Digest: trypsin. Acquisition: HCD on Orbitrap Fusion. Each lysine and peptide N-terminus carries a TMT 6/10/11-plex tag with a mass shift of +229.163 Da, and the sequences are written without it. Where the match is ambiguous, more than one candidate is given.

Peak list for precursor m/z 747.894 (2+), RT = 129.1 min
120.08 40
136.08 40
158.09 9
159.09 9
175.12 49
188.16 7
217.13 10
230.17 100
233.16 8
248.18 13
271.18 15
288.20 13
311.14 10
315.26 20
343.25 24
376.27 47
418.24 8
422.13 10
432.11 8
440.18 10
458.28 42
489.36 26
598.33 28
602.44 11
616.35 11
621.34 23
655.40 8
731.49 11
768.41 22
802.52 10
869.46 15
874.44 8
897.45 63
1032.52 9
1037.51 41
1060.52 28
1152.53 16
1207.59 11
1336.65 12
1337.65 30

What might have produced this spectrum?
LDYFEYFIR
ID confidence: secure, 99%

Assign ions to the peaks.
- 230.17: cleaved tag
- 897.45: b_5
- 175.12: y_1
- 458.28: b_2
- 1037.51: y_7
- 120.08: imm F
- 136.08: imm Y
- 598.33: y_4
- 1060.52: b_6
- 343.25: b_1
- 621.34: b_3
- 768.41: b_4
- 315.26: a_1
- 1152.53: y_8
- 869.46: a_5
- 271.18: y_2-NH3
- 288.20: y_2
- 1207.59: b_7
- 440.18: internal-YFE
- 311.14: internal-YF
- 158.09: y_1-NH3
- 1032.52: a_6
- 874.44: y_6
- 418.24: y_3-NH3